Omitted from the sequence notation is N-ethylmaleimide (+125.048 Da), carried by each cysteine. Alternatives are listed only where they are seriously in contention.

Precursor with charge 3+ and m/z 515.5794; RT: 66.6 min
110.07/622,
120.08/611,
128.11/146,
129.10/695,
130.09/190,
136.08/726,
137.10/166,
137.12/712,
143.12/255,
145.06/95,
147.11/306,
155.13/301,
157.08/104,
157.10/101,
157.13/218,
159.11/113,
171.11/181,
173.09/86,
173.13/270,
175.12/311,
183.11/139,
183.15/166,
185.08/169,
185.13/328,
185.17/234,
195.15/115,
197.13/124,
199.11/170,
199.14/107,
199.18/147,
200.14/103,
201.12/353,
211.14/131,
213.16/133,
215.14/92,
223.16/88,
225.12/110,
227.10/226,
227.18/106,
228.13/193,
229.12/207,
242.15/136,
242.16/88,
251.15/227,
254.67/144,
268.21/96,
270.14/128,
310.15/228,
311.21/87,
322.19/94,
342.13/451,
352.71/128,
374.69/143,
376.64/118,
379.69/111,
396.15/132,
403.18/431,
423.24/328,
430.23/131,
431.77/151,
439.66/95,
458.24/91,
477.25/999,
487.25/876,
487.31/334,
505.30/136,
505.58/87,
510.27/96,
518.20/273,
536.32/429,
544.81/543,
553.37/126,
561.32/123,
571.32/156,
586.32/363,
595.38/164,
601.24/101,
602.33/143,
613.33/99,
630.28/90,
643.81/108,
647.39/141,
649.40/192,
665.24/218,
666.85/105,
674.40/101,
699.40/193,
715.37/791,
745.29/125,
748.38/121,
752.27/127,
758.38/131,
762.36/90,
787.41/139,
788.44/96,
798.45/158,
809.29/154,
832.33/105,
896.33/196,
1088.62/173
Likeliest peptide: TAHLLLSGSM(+15.99)DCR
Est. probability: 99%
Calculated monoisotopic mass: 1543.7123 Da; Precursor error: +2.6 ppm; Intensity explained: 20%; Backbone bonds with an ion: 11 of 12; Species: Drosophila melanogaster; Measured neutral mass: 1543.716 Da; Order taken from the database: T1-A2
Marked peaks: immonium H at 110.07, y2+ at 403.18, b5+ at 536.32, b4+ at 423.24, y1+ at 175.12, y3+ at 518.20, b3+ at 310.15, y4+ at 665.24, y7+ at 896.33, b6+ at 649.40, y6+ at 809.29, y6-H2O++ at 396.15, y5+ at 752.27, y6-CH4SO+ at 745.29, y5++ at 376.64, y7-CH4SO+ at 832.33, y4-CH4SO+ at 601.24, y7-H2O++ at 439.66, b2+ at 173.09

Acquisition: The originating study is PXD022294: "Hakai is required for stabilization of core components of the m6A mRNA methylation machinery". The sample analysed here came from Drosophila melanogaster. Sample details: strain: S2R+; material: cells; silac mix: Hakai knockdown (heavy) vs lacZ control knockdown (light), forward. The enzyme used for digestion was trypsin. Tandem mass spectra were obtained on Q Exactive Plus by means of HCD fragmentation.